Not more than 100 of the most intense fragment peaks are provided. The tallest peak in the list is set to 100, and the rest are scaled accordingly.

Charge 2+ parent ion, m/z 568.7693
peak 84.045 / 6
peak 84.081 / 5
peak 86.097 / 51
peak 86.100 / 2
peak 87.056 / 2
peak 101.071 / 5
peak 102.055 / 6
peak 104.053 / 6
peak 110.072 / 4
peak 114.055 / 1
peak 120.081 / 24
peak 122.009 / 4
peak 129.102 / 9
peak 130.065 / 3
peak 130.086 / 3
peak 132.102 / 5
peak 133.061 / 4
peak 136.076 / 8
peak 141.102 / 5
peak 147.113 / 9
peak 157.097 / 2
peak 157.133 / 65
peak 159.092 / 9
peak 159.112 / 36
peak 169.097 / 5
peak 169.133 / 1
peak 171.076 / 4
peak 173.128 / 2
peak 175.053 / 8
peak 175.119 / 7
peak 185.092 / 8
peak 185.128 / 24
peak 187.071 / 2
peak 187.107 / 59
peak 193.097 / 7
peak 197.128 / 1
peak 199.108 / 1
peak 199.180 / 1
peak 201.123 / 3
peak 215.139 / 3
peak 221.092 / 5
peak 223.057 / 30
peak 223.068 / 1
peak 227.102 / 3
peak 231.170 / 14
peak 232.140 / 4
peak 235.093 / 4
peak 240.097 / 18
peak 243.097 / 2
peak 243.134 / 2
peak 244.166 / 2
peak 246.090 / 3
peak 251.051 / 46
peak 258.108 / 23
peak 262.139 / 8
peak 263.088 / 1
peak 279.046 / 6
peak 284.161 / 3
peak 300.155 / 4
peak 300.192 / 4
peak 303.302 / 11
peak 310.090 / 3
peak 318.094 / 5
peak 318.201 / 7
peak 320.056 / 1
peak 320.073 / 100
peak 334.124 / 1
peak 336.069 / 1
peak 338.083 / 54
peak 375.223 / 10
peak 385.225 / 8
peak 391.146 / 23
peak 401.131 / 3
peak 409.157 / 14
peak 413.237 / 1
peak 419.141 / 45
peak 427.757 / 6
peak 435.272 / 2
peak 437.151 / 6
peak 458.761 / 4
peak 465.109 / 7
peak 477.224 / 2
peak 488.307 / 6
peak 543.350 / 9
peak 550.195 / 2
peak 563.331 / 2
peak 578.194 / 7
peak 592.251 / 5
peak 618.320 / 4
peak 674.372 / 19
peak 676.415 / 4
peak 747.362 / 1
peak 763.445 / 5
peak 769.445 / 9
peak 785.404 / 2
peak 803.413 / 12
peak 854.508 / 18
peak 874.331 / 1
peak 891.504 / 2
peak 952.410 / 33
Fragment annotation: 147.113 [y1 +K], 262.139 [y2 +D], 375.223 [y3 +I], 488.307 [y4 +I], 674.372 [y6 +GE], 803.413 [y7 +E], 952.410 [y8 +C(+45.99)], 185.128 [b2 +AL], 334.124 [b3 +C(+45.99)], 129.102 [y1-H2O], 130.086 [y1-NH3], 785.404 [y7-H2O], 157.133 [a2], 300.155 [int(GEI)], 336.069 [int(C(+45.99)EG)], 413.237 [int(GEII)], 465.109 [int(C(+45.99)EGE)], 84.045 [imm(E-H2O)], 84.081 [imm(K-NH3)], 86.097 [imm(L/I)], 102.055 [imm(E)]
Peptide: ALC(+45.99)EGEIIDK
Probability correct: 0.99
Also possible: none
Calculated mass: 1135.5253 Da
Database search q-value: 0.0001

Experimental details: Source organism: Mus musculus. Recorded for this sample: strain: TSGFP trophoblast stem cell line; material: trophoblast stem cells; genotype: Tbl1x-3xFlag overexpression; treatment: PD0325901; dose: 3 µM; extract: anti-FLAG co-immunoprecipitation of nuclear extract, on-bead digest; method: Q Exactive HF. Peptides were produced with trypsin as the protease. Peptides were fragmented with HCD.